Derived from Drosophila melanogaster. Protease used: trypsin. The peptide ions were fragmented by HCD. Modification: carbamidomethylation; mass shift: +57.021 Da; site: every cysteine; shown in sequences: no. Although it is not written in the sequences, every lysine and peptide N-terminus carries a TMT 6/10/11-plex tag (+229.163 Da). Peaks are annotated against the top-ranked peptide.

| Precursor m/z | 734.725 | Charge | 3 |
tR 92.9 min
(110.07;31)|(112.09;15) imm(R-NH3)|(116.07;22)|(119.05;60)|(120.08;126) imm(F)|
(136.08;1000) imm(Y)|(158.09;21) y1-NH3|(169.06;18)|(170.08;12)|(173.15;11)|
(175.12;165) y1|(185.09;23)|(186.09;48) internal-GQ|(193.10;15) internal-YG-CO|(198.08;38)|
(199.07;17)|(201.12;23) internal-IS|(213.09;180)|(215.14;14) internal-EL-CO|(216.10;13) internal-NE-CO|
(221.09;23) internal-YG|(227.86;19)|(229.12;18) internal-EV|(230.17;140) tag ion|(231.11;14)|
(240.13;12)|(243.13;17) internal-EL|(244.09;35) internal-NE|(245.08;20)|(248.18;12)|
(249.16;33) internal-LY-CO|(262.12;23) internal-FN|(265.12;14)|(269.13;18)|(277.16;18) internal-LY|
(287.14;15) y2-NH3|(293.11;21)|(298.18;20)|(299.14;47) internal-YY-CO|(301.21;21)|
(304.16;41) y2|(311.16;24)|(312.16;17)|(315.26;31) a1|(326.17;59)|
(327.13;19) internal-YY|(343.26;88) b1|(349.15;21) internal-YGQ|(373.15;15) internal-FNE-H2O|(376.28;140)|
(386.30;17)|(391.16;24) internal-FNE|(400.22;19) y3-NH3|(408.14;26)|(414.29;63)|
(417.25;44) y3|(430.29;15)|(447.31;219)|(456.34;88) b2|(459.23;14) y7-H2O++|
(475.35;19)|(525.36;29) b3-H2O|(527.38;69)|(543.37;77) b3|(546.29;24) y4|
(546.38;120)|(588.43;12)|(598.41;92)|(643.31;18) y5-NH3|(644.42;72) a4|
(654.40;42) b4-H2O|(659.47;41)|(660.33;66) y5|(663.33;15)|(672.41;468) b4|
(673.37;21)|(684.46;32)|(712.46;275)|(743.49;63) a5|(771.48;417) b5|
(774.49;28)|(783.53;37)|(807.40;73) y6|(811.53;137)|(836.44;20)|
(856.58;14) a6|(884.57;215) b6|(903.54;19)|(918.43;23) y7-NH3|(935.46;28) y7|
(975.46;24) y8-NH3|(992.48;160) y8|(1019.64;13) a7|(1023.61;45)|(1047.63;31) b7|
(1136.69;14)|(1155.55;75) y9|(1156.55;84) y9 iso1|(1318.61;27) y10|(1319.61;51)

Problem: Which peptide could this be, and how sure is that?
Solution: LISEVLYYGQFNELER (0.99)

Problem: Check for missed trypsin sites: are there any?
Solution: No.

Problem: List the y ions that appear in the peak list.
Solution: y1, y2, y3, y4, y5, y6, y7, y8, y9 and y10.

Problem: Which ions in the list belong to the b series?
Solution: b1, b2, b3, b4, b5, b6 and b7.